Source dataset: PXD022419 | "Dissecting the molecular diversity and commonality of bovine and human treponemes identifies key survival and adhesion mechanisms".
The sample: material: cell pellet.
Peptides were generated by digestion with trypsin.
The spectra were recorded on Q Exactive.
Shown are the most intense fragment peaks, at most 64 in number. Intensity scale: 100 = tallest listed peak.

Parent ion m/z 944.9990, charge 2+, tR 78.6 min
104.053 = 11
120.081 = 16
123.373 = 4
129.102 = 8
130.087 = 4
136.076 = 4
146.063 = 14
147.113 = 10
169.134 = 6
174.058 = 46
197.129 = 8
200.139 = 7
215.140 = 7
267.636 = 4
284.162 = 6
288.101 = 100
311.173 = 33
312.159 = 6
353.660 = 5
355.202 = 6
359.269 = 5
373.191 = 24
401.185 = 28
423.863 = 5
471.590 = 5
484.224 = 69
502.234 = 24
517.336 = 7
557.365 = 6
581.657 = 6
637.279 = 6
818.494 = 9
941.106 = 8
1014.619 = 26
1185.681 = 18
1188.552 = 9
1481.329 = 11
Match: [+42.0106]-MNITMAGNPVSLTGTLVK
Reliability: very strong, 99%
Other candidates: -
Molecular formula: C81H141N21O26S2; Monoisotopic mass: 1887.9798 Da; Mass error: +1.9 ppm; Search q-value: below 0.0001; Precursor neutral mass: 1887.983 Da; Order not shown by the fragments: M5-A6, G7-N8, P9-V10, S11-T13, G14-T15, L16-V17
Fragment matches: 147.113 -> y1+, 359.269 -> y3+, 517.336 -> y5+, 818.494 -> y8+, 1014.619 -> y10+, 1185.681 -> y12+, 174.058 -> b1+, 288.101 -> b2+, 401.185 -> b3+, 502.234 -> b4+, 129.102 -> y1-H2O+, 130.087 -> y1-NH3+, 484.224 -> b4-H2O+, 146.063 -> a1+, 373.191 -> a3+, 169.134 -> internal PV-CO, 197.129 -> internal PV, 215.140 -> internal IT, 284.162 -> internal PVS, 311.173 -> internal NPV, 104.053 -> imm(M)